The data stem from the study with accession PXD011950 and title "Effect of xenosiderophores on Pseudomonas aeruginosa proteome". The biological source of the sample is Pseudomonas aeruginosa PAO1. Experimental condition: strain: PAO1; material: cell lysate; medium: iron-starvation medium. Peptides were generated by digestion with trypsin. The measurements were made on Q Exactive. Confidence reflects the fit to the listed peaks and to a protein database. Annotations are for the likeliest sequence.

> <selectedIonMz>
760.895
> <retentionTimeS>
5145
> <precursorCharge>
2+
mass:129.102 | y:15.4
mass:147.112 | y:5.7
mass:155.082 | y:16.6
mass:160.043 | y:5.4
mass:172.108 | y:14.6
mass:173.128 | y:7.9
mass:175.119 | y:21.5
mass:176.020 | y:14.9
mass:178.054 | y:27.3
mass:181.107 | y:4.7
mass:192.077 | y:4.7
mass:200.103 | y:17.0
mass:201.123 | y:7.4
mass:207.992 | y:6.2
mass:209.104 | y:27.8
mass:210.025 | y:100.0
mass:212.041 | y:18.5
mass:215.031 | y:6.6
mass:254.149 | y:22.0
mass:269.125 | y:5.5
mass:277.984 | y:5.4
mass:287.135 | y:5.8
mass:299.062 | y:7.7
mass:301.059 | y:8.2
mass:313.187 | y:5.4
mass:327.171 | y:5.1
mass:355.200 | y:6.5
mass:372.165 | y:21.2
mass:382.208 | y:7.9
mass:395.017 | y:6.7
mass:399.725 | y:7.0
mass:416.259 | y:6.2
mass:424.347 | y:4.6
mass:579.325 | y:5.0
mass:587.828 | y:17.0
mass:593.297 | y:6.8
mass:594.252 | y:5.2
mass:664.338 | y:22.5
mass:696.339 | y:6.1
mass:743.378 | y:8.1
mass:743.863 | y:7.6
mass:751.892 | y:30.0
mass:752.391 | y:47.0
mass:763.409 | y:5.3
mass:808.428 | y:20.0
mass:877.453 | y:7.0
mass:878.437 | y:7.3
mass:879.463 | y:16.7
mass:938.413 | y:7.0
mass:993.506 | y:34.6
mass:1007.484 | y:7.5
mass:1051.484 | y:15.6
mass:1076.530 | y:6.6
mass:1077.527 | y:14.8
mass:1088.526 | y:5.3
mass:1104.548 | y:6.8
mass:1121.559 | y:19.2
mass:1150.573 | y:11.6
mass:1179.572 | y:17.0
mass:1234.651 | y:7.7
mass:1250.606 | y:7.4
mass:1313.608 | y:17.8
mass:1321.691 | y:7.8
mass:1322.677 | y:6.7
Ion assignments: 175.12 y1+ +R, 416.26 y3+ +LQ, 579.33 y4+ +Y, 808.43 y6+ +TQ, 879.46 y7+ +A, 993.51 y8+ +N, 1121.56 y9+ +Q, 1234.65 y10+ +L, 1321.69 y11+ +S, 200.10 b2+ +QA, 287.14 b3+ +S, 1104.55 y9-NH3+, 269.13 b3-H2O+, 382.21 b4-H2O+, 696.34 b7-NH3+, 172.11 a2+, 751.89 precursor-H2O++, 752.39 precursor-NH3++
Rank 1: QASLQNATQYLQR
Reliability: 0.99
Runners-up: n/a
Explained intensity: 33%
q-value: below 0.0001
Species: Pseudomonas aeruginosa